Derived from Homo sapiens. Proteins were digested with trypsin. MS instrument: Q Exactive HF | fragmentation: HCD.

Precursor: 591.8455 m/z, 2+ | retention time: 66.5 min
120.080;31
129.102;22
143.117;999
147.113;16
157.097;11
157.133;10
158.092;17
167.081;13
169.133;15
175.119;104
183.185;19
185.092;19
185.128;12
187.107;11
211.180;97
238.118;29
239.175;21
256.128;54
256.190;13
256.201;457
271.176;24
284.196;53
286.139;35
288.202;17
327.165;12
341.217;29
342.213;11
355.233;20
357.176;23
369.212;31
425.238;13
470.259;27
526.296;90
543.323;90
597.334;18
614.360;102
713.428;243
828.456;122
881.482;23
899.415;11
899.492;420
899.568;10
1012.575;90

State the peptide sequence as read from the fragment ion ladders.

With m/z 591.8455 and charge 2+, the precursor has a neutral mass of 1181.676 Da.

y ions, from the C-terminus, starting at water plus a proton (19.018):
y1 175.119: +156.101 = R
y2 288.202: +113.083 = L/I
y 543.323: +255.121 = an open gap
y 614.360: +71.037 = A
y 713.428: +99.068 = V
y 828.456: +115.028 = D
y 899.492: +71.036 = A
y 1012.575: +113.083 = L/I
Interval from the last y ion to the full peptide (MH+): 170.11 = L/I with the terminal +57.02

b series (read from the N-terminus; start 1.007, a proton):
b 284.196: +283.189 = an open gap
b 355.233: +71.037 = A
b 470.259: +115.026 = D

From these steps alone: [Carbamidomethyl]-LLADVA[gap 255.121]LR. L stands for leucine or isoleucine, which have the same mass.

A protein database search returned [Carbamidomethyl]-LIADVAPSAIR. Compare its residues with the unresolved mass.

The gap of 255.121 is PSA, calculated 255.122.
Total: 1181.677 Da calculated, 1181.676 Da from the precursor.

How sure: 0.85
Assigned peaks:
m/z 175.12: y1
m/z 288.20: y2
m/z 543.32: y5
m/z 614.36: y6
m/z 713.43: y7
m/z 828.46: y8
m/z 899.49: y9
m/z 1012.58: y10
m/z 284.20: b2
m/z 355.23: b3
m/z 470.26: b4
m/z 158.09: y1-NH3
m/z 271.18: y2-NH3
m/z 342.21: y3-NH3
m/z 526.30: y5-NH3
m/z 597.33: y6-NH3
m/z 881.48: y9-H2O
m/z 143.12: a1
m/z 256.20: a2
m/z 157.10: internal PS-CO
m/z 157.13: internal IA-CO
m/z 167.08: internal PS-H2O
m/z 185.09: internal PS
m/z 185.13: internal IA
m/z 238.12: internal APS-H2O
m/z 256.13: internal APS
m/z 286.14: internal ADV
m/z 327.17: internal APSA
m/z 357.18: internal ADVA
m/z 369.21: internal PSAI